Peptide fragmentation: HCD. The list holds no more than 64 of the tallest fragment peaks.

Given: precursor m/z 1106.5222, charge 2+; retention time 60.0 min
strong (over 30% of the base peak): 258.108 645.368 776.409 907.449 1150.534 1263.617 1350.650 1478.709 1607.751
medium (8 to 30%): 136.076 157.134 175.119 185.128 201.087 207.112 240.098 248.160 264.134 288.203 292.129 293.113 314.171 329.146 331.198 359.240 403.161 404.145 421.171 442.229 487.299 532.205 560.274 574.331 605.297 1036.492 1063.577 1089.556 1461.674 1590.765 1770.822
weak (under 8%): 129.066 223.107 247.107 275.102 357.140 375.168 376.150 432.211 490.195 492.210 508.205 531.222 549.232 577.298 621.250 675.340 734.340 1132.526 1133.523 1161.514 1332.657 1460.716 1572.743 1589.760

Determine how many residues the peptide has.
Number of residues: 19.

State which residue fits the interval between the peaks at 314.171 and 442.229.
The gap amounts to 128.058; the matching residue is glutamine (Q) at residue mass 128.059.

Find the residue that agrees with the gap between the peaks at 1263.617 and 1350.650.
The match is serine (S): gap 87.033, residue mass 87.032.

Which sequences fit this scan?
{"LAEQYEQSINEMMASQALR": 0.99}

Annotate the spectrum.
175.119,y(1)
288.203,y(2)
359.240,y(3)
487.299,y(4)
574.331,y(5)
645.368,y(6)
776.409,y(7)
907.449,y(8)
1036.492,y(9)
1150.534,y(10)
1263.617,y(11)
1350.650,y(12)
1478.709,y(13)
1607.751,y(14)
1770.822,y(15)
185.128,b(2)
314.171,b(3)
442.229,b(4)
605.297,b(5)
734.340,b(6)
1132.526,y(10)-H2O
1461.674,y(13)-NH3
157.134,a(2)
577.298,a(5)
201.087,AE internal
240.098,EQ-H2O internal
258.108,EQ internal
264.134,QY-CO internal
275.102,YE-H2O internal
292.129,QY internal
293.113,YE internal
329.146,AEQ internal
403.161,EQY-H2O internal
421.171,EQY internal
492.210,AEQY internal
508.205,YEQS internal
549.232,QYEQ internal
136.076,immonium Y

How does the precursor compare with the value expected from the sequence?
The error is -0.1 ppm, given a calculated m/z of 1106.5223.

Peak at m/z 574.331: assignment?
That's y(5) at m/z 574.331, in other words the last 5 residues (SQALR), charge 1+.